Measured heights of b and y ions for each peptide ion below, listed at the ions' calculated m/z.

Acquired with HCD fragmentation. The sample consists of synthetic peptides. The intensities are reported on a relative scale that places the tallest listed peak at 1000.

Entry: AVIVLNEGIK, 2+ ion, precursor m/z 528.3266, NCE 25
147.11  70 [y1]
171.11  600 [b2]
260.20  60 [y2]
284.20  450 [b3]
317.22  40 [y3]
383.27  160 [b4]
386.73  20 [y7^2+]
443.27  460 [y8^2+]
446.26  30 [y4]
492.81  20 [y9^2+]
496.35  30 [b5]
560.30  250 [y5]
673.39  990 [y6]
739.43  10 [b7]
772.46  1000 [y7]
885.54  950 [y8]

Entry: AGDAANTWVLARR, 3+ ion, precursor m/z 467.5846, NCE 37
129.07  440 [b2]
175.12  570 [y1]
244.09  570 [b3]
307.71  40 [y5^2+]
315.13  80 [b4]
331.22  20 [y2]
400.75  120 [y6^2+]
402.26  70 [y3]
451.27  180 [y7^2+]
508.29  410 [y8^2+]
515.34  120 [y4]
543.81  660 [y9^2+]
579.33  1000 [y10^2+]
614.41  140 [y5]
636.84  390 [y11^2+]
665.35  510 [y12^2+]
800.49  80 [y6]
901.54  30 [y7]
1015.58  30 [y8]

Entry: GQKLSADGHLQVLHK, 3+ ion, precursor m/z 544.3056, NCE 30
147.11  340 [y1]
186.09  370 [b2]
284.17  290 [y2]
314.18  50 [b3]
397.26  70 [y3]
427.27  230 [b4]
437.77  50 [y7^2+]
447.73  250 [b9^2+]
466.28  380 [y8^2+]
523.79  60 [y9^2+]
559.31  180 [y10^2+]
602.83  1000 [y11^2+]
617.83  190 [b12^2+]
624.38  200 [y5]
659.37  990 [y12^2+]
674.37  80 [b13^2+]
700.36  130 [b7]
723.41  790 [y13^2+]
737.47  330 [y6]
742.90  60 [b14^2+]
931.55  50 [y8]
1046.57  50 [y9]

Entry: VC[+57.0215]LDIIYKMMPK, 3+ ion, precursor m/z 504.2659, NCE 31
147.11  110 [y1]
244.17  450 [y2]
260.11  280 [b2]
375.21  90 [y3]
399.21  80 [y6^2+]
488.22  90 [b4]
506.25  150 [y4]
512.29  190 [y8^2+]
569.80  200 [y9^2+]
601.30  70 [b5]
626.35  740 [y10^2+]
634.34  210 [y5]
706.36  1000 [y11^2+]
797.40  580 [y6]
910.49  400 [y7]
1023.57  150 [y8]
1138.60  280 [y9]

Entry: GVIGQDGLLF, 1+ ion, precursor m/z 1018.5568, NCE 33
157.10  264 [b2]
270.18  839 [b3]
279.17  517 [y2]
327.20  977 [b4]
455.26  322 [b5]
570.29  368 [b6]
627.31  724 [b7]
740.39  1000 [b8]
853.48  322 [b9]

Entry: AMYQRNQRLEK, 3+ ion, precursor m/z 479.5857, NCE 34
147.11  30 [y1]
203.08  40 [b2]
524.76  30 [b8^2+]
536.30  110 [y8^2+]
617.84  1000 [y9^2+]
645.82  60 [b10^2+]
683.36  450 [y10^2+]
787.44  20 [y6]